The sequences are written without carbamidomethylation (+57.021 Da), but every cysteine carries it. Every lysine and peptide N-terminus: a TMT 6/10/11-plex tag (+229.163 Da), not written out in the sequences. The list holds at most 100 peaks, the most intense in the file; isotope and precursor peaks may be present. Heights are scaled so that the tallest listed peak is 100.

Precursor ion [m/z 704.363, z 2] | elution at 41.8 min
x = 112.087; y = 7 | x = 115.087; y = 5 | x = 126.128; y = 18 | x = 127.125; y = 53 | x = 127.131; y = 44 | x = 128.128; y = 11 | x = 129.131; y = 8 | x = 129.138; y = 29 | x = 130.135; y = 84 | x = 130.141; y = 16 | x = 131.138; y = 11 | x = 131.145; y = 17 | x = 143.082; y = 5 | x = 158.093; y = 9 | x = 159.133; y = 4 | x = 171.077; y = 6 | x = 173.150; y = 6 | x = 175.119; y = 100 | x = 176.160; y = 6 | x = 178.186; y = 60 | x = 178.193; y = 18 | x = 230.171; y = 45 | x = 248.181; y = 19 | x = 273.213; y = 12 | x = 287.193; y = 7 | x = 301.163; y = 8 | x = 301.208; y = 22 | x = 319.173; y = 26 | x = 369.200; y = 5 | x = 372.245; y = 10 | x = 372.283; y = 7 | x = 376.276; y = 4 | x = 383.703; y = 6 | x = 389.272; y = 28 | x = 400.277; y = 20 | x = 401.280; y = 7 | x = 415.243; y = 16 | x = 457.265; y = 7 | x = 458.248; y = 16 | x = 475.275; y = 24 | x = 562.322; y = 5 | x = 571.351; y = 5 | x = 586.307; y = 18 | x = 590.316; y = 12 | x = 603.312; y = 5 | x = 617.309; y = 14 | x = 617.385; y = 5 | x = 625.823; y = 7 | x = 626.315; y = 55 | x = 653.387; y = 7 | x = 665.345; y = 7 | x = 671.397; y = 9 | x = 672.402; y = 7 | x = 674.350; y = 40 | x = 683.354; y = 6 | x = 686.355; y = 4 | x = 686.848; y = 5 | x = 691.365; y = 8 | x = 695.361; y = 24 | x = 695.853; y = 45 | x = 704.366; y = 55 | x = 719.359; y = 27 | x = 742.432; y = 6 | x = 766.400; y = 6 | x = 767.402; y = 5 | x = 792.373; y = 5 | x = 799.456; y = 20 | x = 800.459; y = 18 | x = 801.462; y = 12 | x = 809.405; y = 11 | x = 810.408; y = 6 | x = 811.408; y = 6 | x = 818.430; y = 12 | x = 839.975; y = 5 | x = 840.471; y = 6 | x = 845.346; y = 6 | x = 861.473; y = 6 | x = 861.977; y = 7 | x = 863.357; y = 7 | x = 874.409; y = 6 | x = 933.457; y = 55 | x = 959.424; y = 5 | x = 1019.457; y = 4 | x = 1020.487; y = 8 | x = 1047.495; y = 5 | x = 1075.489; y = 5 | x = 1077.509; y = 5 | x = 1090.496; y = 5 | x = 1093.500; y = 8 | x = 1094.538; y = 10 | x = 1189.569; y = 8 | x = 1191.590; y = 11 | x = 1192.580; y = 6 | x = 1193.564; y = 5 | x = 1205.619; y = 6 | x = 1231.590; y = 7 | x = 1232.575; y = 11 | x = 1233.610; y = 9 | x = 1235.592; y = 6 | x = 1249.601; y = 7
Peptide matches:
1. AAW[Dioxidation]EVDSGRR (highly likely)
Modifications: dioxidation on W3; Formula: C56[13C]4H95N18[15N]O20; Monoisotopic mass: 1406.7105 Da; Cleavages seen: 9 of 9; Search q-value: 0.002; Protein: Medium-chain specific acyl-CoA dehydrogenase, mitochondrial (ACADM, P11310); Observed mass: 1406.711 Da; Order taken from the database: none
Ion assignments:
imm. R-NH3 112.087
tag reporter 126.128
tag reporter 127.125
tag reporter 127.131
tag reporter 128.128
tag reporter 129.131
tag reporter 129.138
tag reporter 130.135
tag reporter 130.141
tag reporter 131.138
tag reporter 131.145
y1-NH3 158.093
y1 175.119
whole tag 230.171
a1 273.213
internal SGR 301.163
b1 301.208
b2 372.245
y4-H2O 457.265
y4-NH3 458.248
y4 475.275
a3 562.322
b3 590.316
b9 2+ 617.309
a4 691.365
p-H2O 2+ 695.361
p-NH3 2+ 695.853
p 2+ 704.366
b4 719.359
b5 818.430
b6 933.457
y8-NH3 1019.457
b7 1020.487
b8 1077.509
y9-NH3 1090.496
a9 1205.619
b9 1233.610

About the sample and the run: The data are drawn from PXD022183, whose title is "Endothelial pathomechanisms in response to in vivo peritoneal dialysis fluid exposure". The sample analysed here came from Homo sapiens. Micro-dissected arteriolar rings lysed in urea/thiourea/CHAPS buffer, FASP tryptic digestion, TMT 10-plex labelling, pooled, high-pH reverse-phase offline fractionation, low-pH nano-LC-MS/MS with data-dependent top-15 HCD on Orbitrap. Digestion: trypsin. Instrument used: Q Exactive. Fragmentation used: HCD.